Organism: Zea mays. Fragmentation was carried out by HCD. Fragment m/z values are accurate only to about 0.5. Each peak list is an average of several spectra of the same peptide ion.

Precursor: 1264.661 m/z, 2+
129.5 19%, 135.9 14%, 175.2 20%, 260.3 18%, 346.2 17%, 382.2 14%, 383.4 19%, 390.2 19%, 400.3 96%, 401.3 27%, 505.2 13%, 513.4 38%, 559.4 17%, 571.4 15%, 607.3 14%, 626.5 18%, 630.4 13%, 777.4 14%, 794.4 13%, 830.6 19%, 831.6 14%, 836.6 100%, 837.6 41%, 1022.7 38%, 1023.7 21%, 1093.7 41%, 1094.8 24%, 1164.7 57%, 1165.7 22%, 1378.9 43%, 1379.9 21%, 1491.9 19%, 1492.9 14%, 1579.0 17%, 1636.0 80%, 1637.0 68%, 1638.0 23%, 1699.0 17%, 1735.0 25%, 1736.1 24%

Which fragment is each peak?
y1+ at 175.2, y3+ at 400.3, y4+ at 513.4, y5+ at 626.5, y7+ at 836.6, y9+ at 1022.7, y10+ at 1093.7, y11+ at 1164.7, y13+ at 1378.9, y14+ at 1491.9, y15+ at 1579.0, y16+ at 1636.0, y17+ at 1735.0, b8+ at 794.4, y3-H2O+ at 382.2, b7-NH3+ at 630.4, b8-NH3+ at 777.4, a5+ at 390.2, y3+ iso1 at 401.3, y7+ iso1 at 837.6, y9+ iso1 at 1023.7, y10+ iso1 at 1094.8, y11+ iso1 at 1165.7, y13+ iso1 at 1379.9, y14+ iso1 at 1492.9, y16+ iso1 at 1637.0, y17+ iso1 at 1736.1

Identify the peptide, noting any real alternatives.
#1 AAAGFNDFVGSLDVAAGEPLLLPQR - secure

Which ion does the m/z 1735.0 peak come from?
The peak at m/z 1735.0 is the ion y17+, which here means the last 17 residues (VGSLDVAAGEPLLLPQR), charge 1+.

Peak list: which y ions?
y1, y3, y4, y5, y7, y9, y10, y11, y13, y14, y15, y16 and y17.

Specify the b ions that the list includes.
b8.